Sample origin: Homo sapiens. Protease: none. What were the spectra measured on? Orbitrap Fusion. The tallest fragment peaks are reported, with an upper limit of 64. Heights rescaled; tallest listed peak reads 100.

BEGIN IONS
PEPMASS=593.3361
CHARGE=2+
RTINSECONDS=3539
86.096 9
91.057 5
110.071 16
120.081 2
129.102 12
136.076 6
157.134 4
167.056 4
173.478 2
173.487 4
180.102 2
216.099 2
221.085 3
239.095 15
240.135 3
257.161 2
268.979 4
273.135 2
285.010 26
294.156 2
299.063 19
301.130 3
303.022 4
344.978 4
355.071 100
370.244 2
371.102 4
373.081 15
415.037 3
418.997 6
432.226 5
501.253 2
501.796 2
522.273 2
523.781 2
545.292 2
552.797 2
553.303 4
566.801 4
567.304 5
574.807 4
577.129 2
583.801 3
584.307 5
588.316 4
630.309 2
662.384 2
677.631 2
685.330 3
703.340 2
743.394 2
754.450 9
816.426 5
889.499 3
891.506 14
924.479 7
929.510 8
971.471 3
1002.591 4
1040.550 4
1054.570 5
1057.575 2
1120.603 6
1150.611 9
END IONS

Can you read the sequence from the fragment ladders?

Precursor record: m/z 593.3361 | charge 2+ | neutral mass 1184.658 Da.

For the y series, read from the C-terminus and start from water plus a proton (19.018):
y 432.226: +413.208 = a gap (residues unknown)
y 588.316: +156.090 = a gap (could be R, or G + V, in either order)
y 703.340: +115.024 = D
y 816.426: +113.086 = L/I
y 929.510: +113.084 = L/I
y 1057.575: +128.065 = Q
The whole peptide (MH+) lies 128.09 above the last y ion, matching K

b fragments, read from the N-terminus, starting with one proton (1.007):
b2 257.161: +256.154 = a gap (could be K + Q, in either order)
b3 370.244: +113.083 = L/I
b 754.450: +384.206 = a gap (residues unknown)
b 891.506: +137.056 = H
b 1054.570: +163.064 = Y
(MH+ - H2O) less the final b ion: 113.08 = L/I

That gives KQLLD[156.090 Da]HYL; these steps do not settle the rest. Read L as L or I.

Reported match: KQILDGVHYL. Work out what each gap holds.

GV accounts for the 156.090 gap (calc. 156.090).
Whole peptide: calculated 1184.655 Da, measured 1184.658.

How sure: very strong
Marked peaks: 86.096 imm(L/I); 110.071 imm(H); 136.076 imm(Y); 240.135 b2-NH3; 257.161 b2; 294.156 GVH internal; 370.244 b3; 432.226 y3; 588.316 y5; 685.330 y6-H2O; 703.340 y6; 754.450 b7; 816.426 y7; 891.506 b8; 929.510 y8; 1040.550 y9-NH3; 1054.570 b9; 1057.575 y9